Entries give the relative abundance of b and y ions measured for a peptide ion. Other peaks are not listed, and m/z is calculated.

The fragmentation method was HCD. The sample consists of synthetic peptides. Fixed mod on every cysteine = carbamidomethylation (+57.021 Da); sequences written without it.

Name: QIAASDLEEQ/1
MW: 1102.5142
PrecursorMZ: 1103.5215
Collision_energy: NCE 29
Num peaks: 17
147.076 38 y1
242.150 71 b2
276.119 47 y2
313.187 71 b3
384.224 50 b4
405.162 22 y3
471.256 22 b5
518.246 20 y4
586.283 100 b6
633.273 9 y5
699.367 50 b7
720.305 17 y6
791.342 16 y7
828.410 45 b8
862.379 24 y8
957.452 27 b9
975.463 2 y9

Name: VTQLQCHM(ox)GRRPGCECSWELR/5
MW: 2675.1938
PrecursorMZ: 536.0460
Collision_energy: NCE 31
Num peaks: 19
175.119 27 y1
201.123 24 b2
288.203 83 y2
302.166 3 y4²⁺
329.182 3 b3
417.246 78 y3
603.325 35 y4
603.936 4 y14³⁺
649.623 10 y15³⁺
662.955 5 b16³⁺
690.357 19 y5
691.966 4 b17³⁺
702.966 32 y16³⁺
725.322 19 y11²⁺
745.652 51 y17³⁺
783.347 100 y18³⁺
826.033 7 y19³⁺
850.388 6 y6
979.430 3 y7

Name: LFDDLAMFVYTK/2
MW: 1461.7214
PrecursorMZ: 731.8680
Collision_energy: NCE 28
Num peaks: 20
147.113 5 y1
248.160 14 y2
261.160 42 b2
376.187 18 b3
411.224 30 y3
491.214 29 b4
510.292 16 y4
604.298 8 b5
657.361 25 y5
675.326 10 y11²⁺
675.335 10 b6
788.401 44 y6
806.375 2 b7
859.438 78 y7
953.444 2 b8
972.522 20 y8
1052.512 2 b9
1087.549 26 y9
1202.576 100 y10
1349.645 13 y11

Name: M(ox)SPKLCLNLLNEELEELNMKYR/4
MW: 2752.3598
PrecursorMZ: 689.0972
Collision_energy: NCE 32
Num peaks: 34
175.119 24 y1
235.075 22 b2
338.182 22 y2
367.172 7 b6²⁺
412.726 4 y6²⁺
423.714 6 b7²⁺
466.277 15 y3
477.247 8 y7²⁺
480.736 39 b8²⁺
537.278 34 b9²⁺
541.769 12 y8²⁺
573.307 6 b5
597.318 13 y4
598.311 26 y9²⁺
662.832 32 y10²⁺
711.361 34 y5
715.363 5 b12²⁺
727.353 27 y11²⁺
733.337 14 b6
784.375 100 y12²⁺
824.445 25 y6
836.426 3 b14²⁺
840.438 12 y20³⁺
840.917 45 y13²⁺
846.421 17 b7
897.459 21 y14²⁺
953.487 35 y7
954.480 22 y15²⁺
960.464 36 b8
1073.548 15 b9
1082.530 40 y8
1091.038 3 y17²⁺
1195.614 25 y9
1324.657 12 y10

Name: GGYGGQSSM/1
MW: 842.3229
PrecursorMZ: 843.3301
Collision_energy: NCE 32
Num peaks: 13
115.050 29 b2
150.058 42 y1
237.090 54 y2
278.114 89 b3
324.122 60 y3
335.135 100 b4
392.156 69 b5
452.181 24 y4
509.202 15 y5
520.215 59 b6
566.224 15 y6
607.247 49 b7
729.287 32 y7

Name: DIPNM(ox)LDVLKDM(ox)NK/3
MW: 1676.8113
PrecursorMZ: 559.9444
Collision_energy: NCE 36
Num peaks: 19
147.113 53 y1
229.118 37 b2
261.156 45 y2
326.160 11 y5²⁺
382.702 13 y6²⁺
408.191 55 y3
432.236 30 y7²⁺
489.750 8 y8²⁺
523.218 91 y4
546.292 14 y9²⁺
587.249 78 b5
619.810 25 y10²⁺
651.313 100 y5
676.831 43 y11²⁺
725.357 40 y12²⁺
764.397 82 y6
863.466 36 y7
978.492 59 y8
1091.577 37 y9

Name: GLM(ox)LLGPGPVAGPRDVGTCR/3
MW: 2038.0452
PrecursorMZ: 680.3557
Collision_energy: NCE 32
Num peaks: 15
171.113 3 b2
175.119 2 y1
318.148 21 b3
431.232 11 b4
509.248 1 y9²⁺
544.316 3 b5
592.287 8 y5
601.338 3 b6
642.828 2 y12²⁺
671.338 3 y13²⁺
719.865 43 y14²⁺
748.375 100 y15²⁺
804.917 30 y16²⁺
861.459 16 y17²⁺
934.977 1 y18²⁺

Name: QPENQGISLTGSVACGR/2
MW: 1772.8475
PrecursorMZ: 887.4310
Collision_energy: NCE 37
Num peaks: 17
175.119 21 y1
226.119 10 b2
232.140 15 y2
392.171 13 y3
463.208 26 y4
469.204 12 b4
562.277 4 y5
649.309 4 y6
706.330 39 y7
807.378 53 y8
920.462 30 y9
1007.494 100 y10
1120.578 19 y11
1177.599 65 y12
1305.658 10 y13
1419.701 11 y14
1548.744 17 y15

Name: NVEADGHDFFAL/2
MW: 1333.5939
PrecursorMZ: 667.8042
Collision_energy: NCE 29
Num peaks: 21
132.102 88 y1
203.139 68 y2
214.119 100 b2
343.161 37 b3
350.207 5 y3
414.198 5 b4
419.670 4 b8²⁺
493.204 9 b9²⁺
529.225 2 b5
566.738 5 b10²⁺
602.257 3 b11²⁺
723.306 5 b7
749.362 4 y6
806.383 8 y7
838.333 18 b8
921.410 10 y8
985.401 54 b9
992.447 26 y9
1121.490 65 y10
1132.469 51 b10
1203.506 25 b11